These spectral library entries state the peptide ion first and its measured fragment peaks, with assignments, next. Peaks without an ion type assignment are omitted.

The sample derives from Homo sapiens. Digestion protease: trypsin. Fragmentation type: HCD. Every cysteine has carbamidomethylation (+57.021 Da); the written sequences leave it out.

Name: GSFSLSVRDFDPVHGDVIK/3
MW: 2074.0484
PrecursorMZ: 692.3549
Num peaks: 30
110.071 16 imm(H)
117.065 8 a(2)
120.081 100 imm(F)
129.102 13 y(1)-H2O
130.086 11 y(1)-NH3
145.061 13 b(2)
147.113 35 y(1)
207.112 10 internal SF-CO
235.106 5 internal SF
260.199 8 y(2)
274.120 17 b(3)-H2O
292.129 6 b(3)
334.692 15 y(6)(2+)
359.269 12 y(3)
361.153 10 b(4)-H2O
379.164 10 b(4)
432.753 32 y(8)(2+)
531.312 18 y(5)
595.312 5 y(16)(3+)
644.338 24 y(17)(3+)
668.374 33 y(6)
748.900 6 y(13)(2+)
792.408 38 y(14)(2+)
848.954 23 y(15)(2+)
858.898 24 b(16)(2+)
864.493 20 y(8)
883.479 5 y(16)-H2O(2+)
892.468 61 y(16)(2+)
966.009 28 y(17)(2+)
1211.570 32 b(11)
Probability: 99%